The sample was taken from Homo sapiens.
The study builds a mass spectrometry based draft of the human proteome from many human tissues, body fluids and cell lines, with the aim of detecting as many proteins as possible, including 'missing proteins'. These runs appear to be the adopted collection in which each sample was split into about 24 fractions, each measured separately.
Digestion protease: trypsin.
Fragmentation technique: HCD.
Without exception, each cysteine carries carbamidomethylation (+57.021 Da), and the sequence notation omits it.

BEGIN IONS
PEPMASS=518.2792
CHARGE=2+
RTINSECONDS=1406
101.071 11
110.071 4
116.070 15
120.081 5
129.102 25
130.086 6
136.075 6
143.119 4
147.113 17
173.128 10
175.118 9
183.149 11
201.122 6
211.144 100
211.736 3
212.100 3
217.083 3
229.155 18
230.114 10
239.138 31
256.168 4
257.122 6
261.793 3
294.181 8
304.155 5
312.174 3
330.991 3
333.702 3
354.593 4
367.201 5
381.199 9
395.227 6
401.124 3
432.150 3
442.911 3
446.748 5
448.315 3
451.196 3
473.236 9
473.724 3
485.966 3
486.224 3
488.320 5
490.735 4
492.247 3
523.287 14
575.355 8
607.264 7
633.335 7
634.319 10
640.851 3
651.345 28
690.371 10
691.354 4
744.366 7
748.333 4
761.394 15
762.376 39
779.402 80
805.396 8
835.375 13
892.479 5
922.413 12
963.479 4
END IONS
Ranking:
1. (ac)-TLQQQTFK: 99%
Modifications: acetylation on the N-terminus
Molecular formula: C46H74N12O15
Calculated monoisotopic mass: 1034.5397 Da
Mass error: +4.0 ppm
Neutral mass: 1034.544 Da
Order not shown by the fragments: none
Fragment assignments:
779.402,y6+
762.376,y6-NH3+
239.138,b2-H2O+
651.345,y5+
129.102,y1-H2O+
229.155,a2+
147.113,y1+
116.070,a1+
761.394,y6-H2O+
523.287,y4+
101.071,imm Q
230.114,QT internal
634.319,y5-NH3+
381.199,y6-H2O++
294.181,y2+
633.335,y5-H2O+
130.086,y1-NH3+
257.122,QQ internal
395.227,y3+
892.479,y7+
367.201,b3-H2O+
120.081,imm F
446.748,y7++